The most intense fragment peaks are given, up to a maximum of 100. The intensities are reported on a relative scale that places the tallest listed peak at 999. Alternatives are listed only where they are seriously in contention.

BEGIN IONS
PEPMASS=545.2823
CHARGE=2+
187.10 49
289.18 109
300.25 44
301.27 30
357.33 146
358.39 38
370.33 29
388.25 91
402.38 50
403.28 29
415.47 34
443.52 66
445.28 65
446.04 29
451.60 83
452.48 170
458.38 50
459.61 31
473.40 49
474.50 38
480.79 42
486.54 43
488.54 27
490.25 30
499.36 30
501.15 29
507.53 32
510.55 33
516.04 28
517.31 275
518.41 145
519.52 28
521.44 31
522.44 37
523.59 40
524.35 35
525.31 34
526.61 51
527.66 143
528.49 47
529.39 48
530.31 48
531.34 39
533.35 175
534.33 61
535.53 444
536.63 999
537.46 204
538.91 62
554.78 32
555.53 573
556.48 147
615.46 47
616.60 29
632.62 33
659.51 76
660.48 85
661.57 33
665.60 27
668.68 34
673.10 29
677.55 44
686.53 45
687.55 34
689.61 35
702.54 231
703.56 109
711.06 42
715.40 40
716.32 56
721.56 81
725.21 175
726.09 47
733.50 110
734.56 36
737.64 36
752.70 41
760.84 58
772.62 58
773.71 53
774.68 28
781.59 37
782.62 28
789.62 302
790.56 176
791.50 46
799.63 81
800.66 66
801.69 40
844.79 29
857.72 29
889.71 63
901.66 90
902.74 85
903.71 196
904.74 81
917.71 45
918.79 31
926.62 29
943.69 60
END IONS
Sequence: DANSFPTPLK
Confidence in the match: near certain
Mods: none; Chemical formula: C49H76N12O16; Taxon: Selaginella moellendorffii; Observed mass: 1088.550 Da
Fragment assignments: 357.33 = y3, 458.38 = y4, 555.53 = y5, 702.54 = y6, 789.62 = y7, 903.71 = y8, 452.48 = y8 2+, 388.25 = b4, 535.53 = b5, 733.50 = b7, 943.69 = b9, 772.62 = y7-NH3, 370.33 = b4-H2O, 517.31 = b5-H2O, 615.46 = b6-NH3, 926.62 = b9-NH3, 536.63 = prec-H2O 2+, 358.39 = y3 iso1, 556.48 = y5 iso1, 703.56 = y6 iso1, 734.56 = b7 iso1, 790.56 = y7 iso1, 904.74 = y8 iso1

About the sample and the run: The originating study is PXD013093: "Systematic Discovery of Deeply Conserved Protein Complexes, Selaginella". The sample was taken from Selaginella moellendorffii. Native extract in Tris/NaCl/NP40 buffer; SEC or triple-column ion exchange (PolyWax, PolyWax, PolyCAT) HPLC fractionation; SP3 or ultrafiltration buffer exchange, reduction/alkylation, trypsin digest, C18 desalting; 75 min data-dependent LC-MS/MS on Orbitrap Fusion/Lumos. Sample conditions: run type: fraction series; material: green tissue; extract: native protein extract, size exclusion chromatography; fraction: SEC fraction 26. Proteins were digested with trypsin. The instrument used was Orbitrap Fusion Lumos. The fragment scans are low resolution (about ±0.5 m/z).